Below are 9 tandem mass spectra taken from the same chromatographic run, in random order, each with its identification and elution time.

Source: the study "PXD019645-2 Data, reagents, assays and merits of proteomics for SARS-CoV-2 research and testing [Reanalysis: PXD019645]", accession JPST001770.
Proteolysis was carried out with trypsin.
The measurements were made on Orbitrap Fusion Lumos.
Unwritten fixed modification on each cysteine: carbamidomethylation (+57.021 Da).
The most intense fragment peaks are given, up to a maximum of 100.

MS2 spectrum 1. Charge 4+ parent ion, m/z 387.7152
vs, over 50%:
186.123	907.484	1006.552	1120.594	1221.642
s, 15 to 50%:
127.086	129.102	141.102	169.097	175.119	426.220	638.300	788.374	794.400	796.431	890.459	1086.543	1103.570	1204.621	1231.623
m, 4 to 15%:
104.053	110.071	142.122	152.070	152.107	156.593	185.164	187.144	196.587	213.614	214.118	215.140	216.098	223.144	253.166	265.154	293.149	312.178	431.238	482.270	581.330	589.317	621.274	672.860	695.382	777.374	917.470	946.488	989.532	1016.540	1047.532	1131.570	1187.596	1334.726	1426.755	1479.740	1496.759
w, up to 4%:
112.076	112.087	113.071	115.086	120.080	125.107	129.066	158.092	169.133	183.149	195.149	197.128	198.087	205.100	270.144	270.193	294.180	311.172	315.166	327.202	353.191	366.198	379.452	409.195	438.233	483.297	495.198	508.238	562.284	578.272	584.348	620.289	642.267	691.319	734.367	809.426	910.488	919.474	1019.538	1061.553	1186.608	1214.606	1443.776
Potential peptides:
1. NVLTNVLRPDNHR (prob. 99%)
Fragment assignments:
175.119,y1+
312.178,y2+
156.593,y2++
426.220,y3+
213.614,y3++
638.300,y5+
794.400,y6+
907.484,y7+
1006.552,y8+
1120.594,y9+
1221.642,y10+
1334.726,y11+
214.118,b2+
327.202,b3+
158.092,y1-NH3+
409.195,y3-NH3+
205.100,y3-NH3++
620.289,y5-H2O+
621.274,y5-NH3+
777.374,y6-NH3+
890.459,y7-NH3+
989.532,y8-NH3+
1103.570,y9-NH3+
1204.621,y10-NH3+
186.123,a2+
187.144,int. LT-CO
197.128,int. LT-H2O
198.087,int. TN-H2O
215.140,int. LT
216.098,int. TN
270.193,int. LR
315.166,int. TNV
482.270,int. LRPD
110.071,immonium H
112.087,immonium R-NH3
Recorded at 8.2 min

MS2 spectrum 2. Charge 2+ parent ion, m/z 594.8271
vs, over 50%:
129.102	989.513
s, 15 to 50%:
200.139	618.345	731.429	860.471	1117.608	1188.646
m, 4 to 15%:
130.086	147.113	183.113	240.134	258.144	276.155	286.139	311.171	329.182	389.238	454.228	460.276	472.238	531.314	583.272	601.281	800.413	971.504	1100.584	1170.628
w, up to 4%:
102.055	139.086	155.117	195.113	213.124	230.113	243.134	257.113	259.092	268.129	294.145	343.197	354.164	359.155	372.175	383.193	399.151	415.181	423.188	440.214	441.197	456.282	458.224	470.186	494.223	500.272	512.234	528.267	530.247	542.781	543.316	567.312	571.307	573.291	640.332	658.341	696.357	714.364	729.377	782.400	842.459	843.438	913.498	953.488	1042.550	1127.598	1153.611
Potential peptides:
1. AKEELSAALEK (prob. 99%)
Fragment assignments:
147.113,y1+
276.155,y2+
389.238,y3+
460.276,y4+
531.314,y5+
618.345,y6+
731.429,y7+
860.471,y8+
989.513,y9+
1117.608,y10+
200.139,b2+
329.182,b3+
458.224,b4+
571.307,b5+
658.341,b6+
729.377,b7+
800.413,b8+
913.498,b9+
129.102,y1-H2O+
130.086,y1-NH3+
258.144,y2-H2O+
842.459,y8-H2O+
843.438,y8-NH3+
971.504,y9-H2O+
1100.584,y10-NH3+
183.113,b2-NH3+
311.171,b3-H2O+
440.214,b4-H2O+
441.197,b4-NH3+
640.332,b6-H2O+
782.400,b8-H2O+
543.316,a5+
1188.646,p+
230.113,int. SAA
243.134,int. EL
259.092,int. EE
343.197,int. LSAA
354.164,int. EEL-H2O
372.175,int. EEL
500.272,int. KEEL
102.055,immonium E
Recorded at 5.9 min

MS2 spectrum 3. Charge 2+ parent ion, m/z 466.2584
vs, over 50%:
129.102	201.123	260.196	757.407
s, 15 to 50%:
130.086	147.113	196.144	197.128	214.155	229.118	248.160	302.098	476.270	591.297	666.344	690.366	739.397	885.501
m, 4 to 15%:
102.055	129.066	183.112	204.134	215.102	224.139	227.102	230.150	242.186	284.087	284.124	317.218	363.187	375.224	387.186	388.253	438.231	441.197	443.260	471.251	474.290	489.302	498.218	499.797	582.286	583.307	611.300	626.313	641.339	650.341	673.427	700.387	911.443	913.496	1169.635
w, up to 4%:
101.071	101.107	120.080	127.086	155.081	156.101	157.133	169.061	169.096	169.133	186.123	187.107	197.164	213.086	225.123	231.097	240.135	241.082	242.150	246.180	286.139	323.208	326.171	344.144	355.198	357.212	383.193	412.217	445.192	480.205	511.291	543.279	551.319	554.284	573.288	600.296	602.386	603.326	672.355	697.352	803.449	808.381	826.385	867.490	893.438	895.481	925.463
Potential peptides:
1. QIVDLDTK (prob. 99%)
Fragment assignments:
147.113,y1+
248.160,y2+
363.187,y3+
476.270,y4+
591.297,y5+
690.366,y6+
803.449,y7+
242.150,b2+
129.102,y1-H2O+
130.086,y1-NH3+
230.150,y2-H2O+
573.288,y5-H2O+
672.355,y6-H2O+
224.139,b2-H2O+
225.123,b2-NH3+
323.208,b3-H2O+
438.231,b4-H2O+
551.319,b5-H2O+
666.344,b6-H2O+
101.071,a1+
214.155,a2+
344.144,int. DLD
445.192,int. DLDT
101.107,immonium K
Recorded at 7.8 min

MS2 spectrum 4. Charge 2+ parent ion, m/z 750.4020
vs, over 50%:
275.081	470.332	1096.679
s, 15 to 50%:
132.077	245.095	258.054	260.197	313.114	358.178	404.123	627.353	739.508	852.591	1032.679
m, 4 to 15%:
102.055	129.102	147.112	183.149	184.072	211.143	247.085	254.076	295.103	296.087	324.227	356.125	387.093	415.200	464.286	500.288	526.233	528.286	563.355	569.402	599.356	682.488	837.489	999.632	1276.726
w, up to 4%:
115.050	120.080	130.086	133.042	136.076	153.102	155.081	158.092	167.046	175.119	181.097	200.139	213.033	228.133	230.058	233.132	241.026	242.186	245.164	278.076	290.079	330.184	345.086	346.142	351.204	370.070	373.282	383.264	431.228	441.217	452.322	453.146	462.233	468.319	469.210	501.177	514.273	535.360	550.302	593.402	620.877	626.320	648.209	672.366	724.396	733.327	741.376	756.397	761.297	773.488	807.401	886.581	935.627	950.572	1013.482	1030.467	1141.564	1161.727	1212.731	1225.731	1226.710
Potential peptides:
1. NCEPM(+15.99)IGLVPILK (prob. 99%)
Fragment assignments:
147.112,y1+
260.197,y2+
373.282,y3+
470.332,y4+
569.402,y5+
682.488,y6+
739.508,y7+
852.591,y8+
999.632,y9+
1096.679,y10+
1225.731,y11+
275.081,b2+
404.123,b3+
501.177,b4+
648.209,b5+
761.297,b6+
1030.467,b9+
129.102,y1-H2O+
130.086,y1-NH3+
242.186,y2-H2O+
452.322,y4-H2O+
935.627,y9-CH4SO+
1032.679,y10-CH4SO+
1161.727,y11-CH4SO+
258.054,b2-NH3+
387.093,b3-NH3+
247.085,a2+
183.149,int. PI-CO
211.143,int. PI
245.095,int. PM(+15.99)
290.079,int. CE
324.227,int. PIL
358.178,int. PM(+15.99)I
383.264,int. IGLV
415.200,int. PM(+15.99)IG
528.286,int. PM(+15.99)IGL
627.353,int. PM(+15.99)IGLV
102.055,immonium E
133.042,immonium C(cam)
Recorded at 14.1 min

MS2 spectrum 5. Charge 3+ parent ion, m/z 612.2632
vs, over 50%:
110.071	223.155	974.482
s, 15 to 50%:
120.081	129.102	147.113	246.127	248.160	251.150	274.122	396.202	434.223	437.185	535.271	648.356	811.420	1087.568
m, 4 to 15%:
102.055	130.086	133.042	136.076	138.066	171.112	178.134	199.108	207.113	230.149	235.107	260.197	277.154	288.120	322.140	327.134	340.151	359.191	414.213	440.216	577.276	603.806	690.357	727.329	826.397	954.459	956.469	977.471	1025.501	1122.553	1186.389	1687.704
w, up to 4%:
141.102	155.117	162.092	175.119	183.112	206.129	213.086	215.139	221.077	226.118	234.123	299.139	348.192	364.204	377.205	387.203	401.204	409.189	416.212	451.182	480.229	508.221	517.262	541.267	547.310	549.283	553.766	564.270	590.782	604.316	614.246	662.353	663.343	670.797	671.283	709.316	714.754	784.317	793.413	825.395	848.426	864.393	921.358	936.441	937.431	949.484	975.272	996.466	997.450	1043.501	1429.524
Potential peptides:
1. FSEMCHSSHDDLEIK (prob. 99%)
Fragment assignments:
147.113,y1+
260.197,y2+
956.469,y8+
1043.501,y9+
590.782,y10++
670.797,y11++
1687.704,y14+
235.107,b2+
129.102,y1-H2O+
130.086,y1-NH3+
207.113,a2+
102.055,immonium E
110.071,immonium H
120.081,immonium F
133.042,immonium C(cam)
Recorded at 6.6 min

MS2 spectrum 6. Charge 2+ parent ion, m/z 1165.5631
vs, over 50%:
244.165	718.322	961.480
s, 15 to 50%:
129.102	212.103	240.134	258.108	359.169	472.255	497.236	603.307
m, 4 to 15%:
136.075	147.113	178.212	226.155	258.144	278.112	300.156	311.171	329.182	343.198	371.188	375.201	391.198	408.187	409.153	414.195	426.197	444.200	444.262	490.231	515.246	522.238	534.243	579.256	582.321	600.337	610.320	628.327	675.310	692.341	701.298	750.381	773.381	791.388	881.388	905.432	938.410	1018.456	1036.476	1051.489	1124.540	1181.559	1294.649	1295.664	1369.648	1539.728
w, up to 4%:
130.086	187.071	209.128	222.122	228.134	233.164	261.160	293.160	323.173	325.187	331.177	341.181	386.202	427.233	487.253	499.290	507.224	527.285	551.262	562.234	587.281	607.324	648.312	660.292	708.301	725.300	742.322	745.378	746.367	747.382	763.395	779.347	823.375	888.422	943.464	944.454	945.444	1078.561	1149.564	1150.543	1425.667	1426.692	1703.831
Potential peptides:
1. EKADAIYNMIGYPNFIMDPK (prob. 99%)
Fragment assignments:
147.113,y1+
244.165,y2+
490.231,y4+
603.307,y5+
750.381,y6+
961.480,y8+
1124.540,y9+
1181.559,y10+
1294.649,y11+
1425.667,y12+
1539.728,y13+
258.144,b2+
329.182,b3+
444.200,b4+
515.246,b5+
628.327,b6+
791.388,b7+
905.432,b8+
1036.476,b9+
1149.564,b10+
1369.648,b12+
129.102,y1-H2O+
130.086,y1-NH3+
226.155,y2-H2O+
341.181,y3-H2O+
943.464,y8-H2O+
944.454,y8-NH3+
240.134,b2-H2O+
311.171,b3-H2O+
426.197,b4-H2O+
497.236,b5-H2O+
610.320,b6-H2O+
773.381,b7-H2O+
1018.456,b9-H2O+
763.395,a7+
187.071,int. AD
212.103,int. PN
233.164,int. FI-CO
258.108,int. ADA
261.160,int. FI
278.112,int. YN
300.156,int. DAI
359.169,int. PNF
371.188,int. ADAI
375.201,int. NFI
386.202,int. KADA
391.198,int. IYN
409.153,int. YNM
472.255,int. PNFI
507.224,int. FIMD
522.238,int. IYNM
718.322,int. PNFIMD
136.075,immonium Y
Recorded at 15.2 min

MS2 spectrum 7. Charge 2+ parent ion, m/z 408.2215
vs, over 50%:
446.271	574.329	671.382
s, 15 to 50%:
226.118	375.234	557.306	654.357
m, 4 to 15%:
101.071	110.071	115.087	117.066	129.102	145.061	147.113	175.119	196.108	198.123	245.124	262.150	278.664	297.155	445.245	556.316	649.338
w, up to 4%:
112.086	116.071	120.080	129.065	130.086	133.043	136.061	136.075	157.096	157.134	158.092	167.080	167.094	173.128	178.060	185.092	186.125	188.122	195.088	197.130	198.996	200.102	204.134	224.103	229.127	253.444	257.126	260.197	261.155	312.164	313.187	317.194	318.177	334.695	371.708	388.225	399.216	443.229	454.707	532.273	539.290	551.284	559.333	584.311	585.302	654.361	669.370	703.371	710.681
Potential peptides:
1. GSPQAISR (prob. 99%)
Fragment assignments:
175.119,y1+
262.150,y2+
375.234,y3+
446.271,y4+
574.329,y5+
671.382,y6+
145.061,b2+
158.092,y1-NH3+
245.124,y2-NH3+
556.316,y5-H2O+
557.306,y5-NH3+
278.664,y5-H2O++
654.357,y6-NH3+
224.103,b3-H2O+
117.066,a2+
399.216,p-H2O++
157.096,int. SP-CO
167.080,int. SP-H2O
185.092,int. SP
198.123,int. PQ-CO
200.102,int. QA
226.118,int. PQ
297.155,int. PQA
313.187,int. QAI
101.071,immonium Q
112.086,immonium R-NH3
Recorded at 3.4 min

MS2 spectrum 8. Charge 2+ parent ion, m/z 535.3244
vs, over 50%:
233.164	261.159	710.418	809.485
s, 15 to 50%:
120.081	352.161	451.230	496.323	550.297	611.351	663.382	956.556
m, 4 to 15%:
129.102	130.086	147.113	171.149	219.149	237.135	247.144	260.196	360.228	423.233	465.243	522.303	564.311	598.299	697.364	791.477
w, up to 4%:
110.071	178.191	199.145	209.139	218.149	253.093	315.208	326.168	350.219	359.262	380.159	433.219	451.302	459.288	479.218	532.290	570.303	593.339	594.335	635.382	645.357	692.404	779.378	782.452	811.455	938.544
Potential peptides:
1. LFVVDHVIK (prob. 99%)
Fragment assignments:
147.113,y1+
260.196,y2+
359.262,y3+
496.323,y4+
611.351,y5+
710.418,y6+
809.485,y7+
956.556,y8+
261.159,b2+
360.228,b3+
129.102,y1-H2O+
130.086,y1-NH3+
593.339,y5-H2O+
692.404,y6-H2O+
791.477,y7-H2O+
938.544,y8-H2O+
233.164,a2+
171.149,int. VV-CO
199.145,int. VV
209.139,int. HV-CO
219.149,int. FV-CO
237.135,int. HV
247.144,int. FV
253.093,int. DH
350.219,int. HVI
352.161,int. VDH
451.230,int. VVDH
465.243,int. DHVI
110.071,immonium H
120.081,immonium F
Recorded at 10.0 min

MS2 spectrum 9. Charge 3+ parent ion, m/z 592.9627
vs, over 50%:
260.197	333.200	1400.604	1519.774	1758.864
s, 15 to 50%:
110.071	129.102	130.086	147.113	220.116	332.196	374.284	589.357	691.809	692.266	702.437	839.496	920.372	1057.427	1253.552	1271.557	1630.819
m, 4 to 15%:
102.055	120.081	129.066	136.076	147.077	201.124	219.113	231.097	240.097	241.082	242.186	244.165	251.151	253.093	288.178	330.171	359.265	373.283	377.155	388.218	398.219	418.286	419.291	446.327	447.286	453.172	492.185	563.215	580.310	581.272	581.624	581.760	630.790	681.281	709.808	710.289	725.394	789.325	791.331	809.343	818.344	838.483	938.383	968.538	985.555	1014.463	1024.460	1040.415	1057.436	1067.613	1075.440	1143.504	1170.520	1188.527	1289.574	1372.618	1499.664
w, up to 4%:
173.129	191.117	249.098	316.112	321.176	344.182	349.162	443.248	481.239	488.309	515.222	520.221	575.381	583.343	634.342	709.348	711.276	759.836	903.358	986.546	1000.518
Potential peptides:
1. EQHDAEVEHLTEVLK (prob. 99%)
Fragment assignments:
147.113,y1+
260.197,y2+
359.265,y3+
488.309,y4+
589.357,y5+
702.437,y6+
839.496,y7+
968.538,y8+
1067.613,y9+
634.342,y11++
1519.774,y13+
809.343,b7+
938.383,b8+
1075.440,b9+
1188.527,b10+
1289.574,b11+
709.808,b12++
129.102,y1-H2O+
130.086,y1-NH3+
242.186,y2-H2O+
1630.819,y14-NH3+
240.097,b2-H2O+
241.082,b2-NH3+
377.155,b3-H2O+
492.185,b4-H2O+
563.215,b5-H2O+
692.266,b6-H2O+
791.331,b7-H2O+
920.372,b8-H2O+
1057.436,b9-H2O+
1170.520,b10-H2O+
1271.557,b11-H2O+
1400.604,b12-H2O+
1499.664,b13-H2O+
102.055,a1+
231.097,int. TE
251.151,int. HL
253.093,int. HD
316.112,int. DAE
344.182,int. LTE
443.248,int. LTEV
453.172,int. HDAE
481.239,int. EHLT
110.071,immonium H
Recorded at 9.2 min